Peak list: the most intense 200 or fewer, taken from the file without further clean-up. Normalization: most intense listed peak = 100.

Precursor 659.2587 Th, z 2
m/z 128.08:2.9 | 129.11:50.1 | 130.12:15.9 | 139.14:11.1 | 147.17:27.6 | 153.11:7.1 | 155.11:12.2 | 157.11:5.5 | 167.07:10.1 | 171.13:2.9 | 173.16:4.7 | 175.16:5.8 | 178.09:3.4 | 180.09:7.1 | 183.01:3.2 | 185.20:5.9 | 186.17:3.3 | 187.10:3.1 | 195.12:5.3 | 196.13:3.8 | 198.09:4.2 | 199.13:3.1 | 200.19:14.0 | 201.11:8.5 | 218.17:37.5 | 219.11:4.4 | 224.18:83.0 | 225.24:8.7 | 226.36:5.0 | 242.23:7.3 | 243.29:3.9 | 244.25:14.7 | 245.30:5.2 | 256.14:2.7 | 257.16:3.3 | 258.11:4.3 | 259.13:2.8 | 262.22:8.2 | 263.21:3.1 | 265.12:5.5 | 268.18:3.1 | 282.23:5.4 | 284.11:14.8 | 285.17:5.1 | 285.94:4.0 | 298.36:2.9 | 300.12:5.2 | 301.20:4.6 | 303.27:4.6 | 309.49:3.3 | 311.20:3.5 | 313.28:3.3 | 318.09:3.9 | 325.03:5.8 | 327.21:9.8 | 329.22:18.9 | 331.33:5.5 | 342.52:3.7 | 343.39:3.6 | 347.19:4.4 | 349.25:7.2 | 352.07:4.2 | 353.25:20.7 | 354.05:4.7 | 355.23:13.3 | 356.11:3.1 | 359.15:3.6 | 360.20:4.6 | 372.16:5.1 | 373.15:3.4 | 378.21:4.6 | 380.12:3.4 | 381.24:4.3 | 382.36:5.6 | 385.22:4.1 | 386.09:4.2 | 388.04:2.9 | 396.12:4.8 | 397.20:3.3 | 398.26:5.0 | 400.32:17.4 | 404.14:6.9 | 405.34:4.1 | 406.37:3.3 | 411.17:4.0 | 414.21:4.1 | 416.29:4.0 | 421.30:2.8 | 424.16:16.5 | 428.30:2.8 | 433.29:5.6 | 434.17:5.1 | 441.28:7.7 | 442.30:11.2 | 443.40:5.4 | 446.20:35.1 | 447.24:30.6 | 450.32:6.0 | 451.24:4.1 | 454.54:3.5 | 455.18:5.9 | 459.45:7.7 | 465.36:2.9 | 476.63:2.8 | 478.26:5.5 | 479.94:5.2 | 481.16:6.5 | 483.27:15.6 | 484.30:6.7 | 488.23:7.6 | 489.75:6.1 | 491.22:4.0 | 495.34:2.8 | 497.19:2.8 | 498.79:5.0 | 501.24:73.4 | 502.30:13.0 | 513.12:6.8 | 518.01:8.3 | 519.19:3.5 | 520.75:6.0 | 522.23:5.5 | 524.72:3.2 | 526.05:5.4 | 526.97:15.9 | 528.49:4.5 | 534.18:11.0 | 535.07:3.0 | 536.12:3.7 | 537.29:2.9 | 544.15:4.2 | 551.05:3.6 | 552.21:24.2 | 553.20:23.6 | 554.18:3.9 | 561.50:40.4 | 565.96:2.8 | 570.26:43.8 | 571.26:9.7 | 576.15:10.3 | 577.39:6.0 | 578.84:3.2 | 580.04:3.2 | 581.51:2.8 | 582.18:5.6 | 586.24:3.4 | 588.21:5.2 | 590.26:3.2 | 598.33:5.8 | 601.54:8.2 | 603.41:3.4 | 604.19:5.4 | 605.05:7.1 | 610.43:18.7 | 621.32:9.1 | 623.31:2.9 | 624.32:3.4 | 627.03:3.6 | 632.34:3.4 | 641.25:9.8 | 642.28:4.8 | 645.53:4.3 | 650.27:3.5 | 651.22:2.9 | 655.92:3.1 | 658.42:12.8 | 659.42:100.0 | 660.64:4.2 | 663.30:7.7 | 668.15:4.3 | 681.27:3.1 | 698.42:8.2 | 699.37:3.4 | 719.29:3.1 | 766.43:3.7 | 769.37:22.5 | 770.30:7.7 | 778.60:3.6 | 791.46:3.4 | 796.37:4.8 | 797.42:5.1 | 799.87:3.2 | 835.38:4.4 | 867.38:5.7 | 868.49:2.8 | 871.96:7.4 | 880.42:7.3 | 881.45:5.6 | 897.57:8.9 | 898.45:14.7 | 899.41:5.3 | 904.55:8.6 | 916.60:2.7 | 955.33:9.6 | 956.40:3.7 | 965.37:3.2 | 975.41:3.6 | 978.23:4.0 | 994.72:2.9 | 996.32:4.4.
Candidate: S(ph)PGEAKS(ph)PGEAK, 0.99
Mods: phosphorylation on S1 and phosphorylation on S7; Calculated mass: 1316.5051 Da; Bonds covered: 8 of 11; Protein's organism: Mus musculus
Peak labels: 129.11 y1-H2O, 147.17 y1, 167.07 b2-H3PO4, 200.19 y2-H2O, 218.17 y2, 224.18 b3-H3PO4, 265.12 b2, 329.22 y3-H2O, 347.19 y3, 353.25 b4-H3PO4, 404.14 y4, 424.16 b5-H3PO4, 483.27 y5-H2O, 501.24 y5, 502.30 y5 iso1, 522.23 b5, 552.21 b6-H3PO4, 570.26 y6-H3PO4, 571.26 y6-H3PO4 iso1, 610.43 prec-H3PO4++, 698.42 y7-H3PO4, 699.37 y7-H3PO4 iso1, 719.29 b7-H3PO4, 769.37 y8-H3PO4, 770.30 y8-H3PO4 iso1, 796.37 y7, 867.38 y8, 868.49 y8 iso1, 898.45 y9-H3PO4, 899.41 y9-H3PO4 iso1

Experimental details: The sample under study is from Mus musculus. Sample conditions: material: spinal cord lysate; extract: SDS-PAGE gel slice, in-gel trypsin digest. Data were collected on Orbitrap Fusion Lumos. MS2 resolution: low (0.5 m/z tolerance).